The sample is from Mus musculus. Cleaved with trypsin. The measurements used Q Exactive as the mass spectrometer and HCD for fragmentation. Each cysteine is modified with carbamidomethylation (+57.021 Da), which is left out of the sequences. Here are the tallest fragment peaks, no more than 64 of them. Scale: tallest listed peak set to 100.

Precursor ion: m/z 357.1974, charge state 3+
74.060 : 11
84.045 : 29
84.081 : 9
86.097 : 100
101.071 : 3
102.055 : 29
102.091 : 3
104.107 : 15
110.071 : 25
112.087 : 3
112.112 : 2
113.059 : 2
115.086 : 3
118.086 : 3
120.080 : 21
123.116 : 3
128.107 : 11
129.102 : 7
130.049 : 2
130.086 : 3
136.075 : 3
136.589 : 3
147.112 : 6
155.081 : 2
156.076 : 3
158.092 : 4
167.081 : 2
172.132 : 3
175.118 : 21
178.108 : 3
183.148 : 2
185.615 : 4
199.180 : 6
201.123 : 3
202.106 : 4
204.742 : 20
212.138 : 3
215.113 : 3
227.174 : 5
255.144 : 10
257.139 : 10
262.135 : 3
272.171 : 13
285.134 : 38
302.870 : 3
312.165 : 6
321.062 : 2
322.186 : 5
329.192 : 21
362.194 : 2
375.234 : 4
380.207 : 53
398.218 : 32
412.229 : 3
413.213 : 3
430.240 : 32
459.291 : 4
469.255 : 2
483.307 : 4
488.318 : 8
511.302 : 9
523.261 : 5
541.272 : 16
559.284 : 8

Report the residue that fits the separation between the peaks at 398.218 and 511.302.
A residue mass of 113.084, that of leucine or isoleucine (L/I), matches the observed gap of 113.084.

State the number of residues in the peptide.
It contains 9 residues.

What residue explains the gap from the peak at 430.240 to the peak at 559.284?
Observed 129.044, residue mass 129.043, matched to glutamate (E).

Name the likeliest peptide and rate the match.
HFLIETGPR
Conf.: confident, 99%

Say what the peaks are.
T immonium = 74.060, E-H2O immonium = 84.045, L/I immonium = 86.097, E immonium = 102.055, H immonium = 110.071, R-NH3 immonium = 112.087, F immonium = 120.080, y(2)++ = 136.589, int GP = 155.081, y(1)-NH3 = 158.092, y(1) = 175.118, int LI-CO = 199.180, int LI = 227.174, y(2)-NH3 = 255.144, a(2) = 257.139, y(2) = 272.171, b(2) = 285.134, y(3)-NH3 = 312.165, y(3) = 329.192, b(6)-H2O++ = 362.194, b(3)-H2O = 380.207, b(3) = 398.218, y(4)-H2O = 412.229, y(4)-NH3 = 413.213, y(4) = 430.240, a(4) = 483.307, b(4) = 511.302, y(5)-H2O = 541.272, y(5) = 559.284

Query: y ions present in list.
y1, y2, y3, y4 and y5.